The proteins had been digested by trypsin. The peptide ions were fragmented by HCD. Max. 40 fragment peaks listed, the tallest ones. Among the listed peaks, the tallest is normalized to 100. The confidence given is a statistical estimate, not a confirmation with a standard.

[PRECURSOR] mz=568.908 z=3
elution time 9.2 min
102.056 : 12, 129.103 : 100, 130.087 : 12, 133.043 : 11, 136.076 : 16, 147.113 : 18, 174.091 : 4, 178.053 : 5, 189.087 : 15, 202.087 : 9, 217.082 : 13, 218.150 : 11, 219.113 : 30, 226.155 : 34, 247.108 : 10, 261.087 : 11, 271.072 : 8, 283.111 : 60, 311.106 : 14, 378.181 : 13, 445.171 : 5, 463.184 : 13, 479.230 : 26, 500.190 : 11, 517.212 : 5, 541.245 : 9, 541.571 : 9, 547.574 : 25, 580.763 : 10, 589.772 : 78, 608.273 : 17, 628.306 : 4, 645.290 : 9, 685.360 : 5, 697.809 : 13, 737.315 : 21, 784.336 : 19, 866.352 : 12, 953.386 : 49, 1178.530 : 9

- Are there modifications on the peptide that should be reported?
  Yes - oxidation on M1 and carbamidomethylation on C12.

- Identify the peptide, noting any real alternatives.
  {"M[Oxidation]YSEPKSEEETC[Carbamidomethyl]AK": "99%"}

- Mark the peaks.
  129.103 -> y1-H2O, 589.772 -> y10 2+, 283.111 -> a2, 953.386 -> y8, 226.155 -> internal PK, 479.230 -> y4, 547.574 -> precursor-CH4SO 3+, 737.315 -> y6, 147.113 -> y1, 608.273 -> y5, 136.076 -> imm. Y, 189.087 -> internal SE-CO, 311.106 -> b2, 378.181 -> y3, 697.809 -> y12 2+, 463.184 -> b4-CH4SO, 217.082 -> internal SE, 102.056 -> imm. E, 866.352 -> y7, 130.087 -> y1-NH3, 133.043 -> imm. C(cam), 218.150 -> y2, 247.108 -> b2-CH4SO, 580.763 -> y10-H2O 2+, 1178.530 -> y10, 541.245 -> y9 2+, 645.290 -> y11-H2O 2+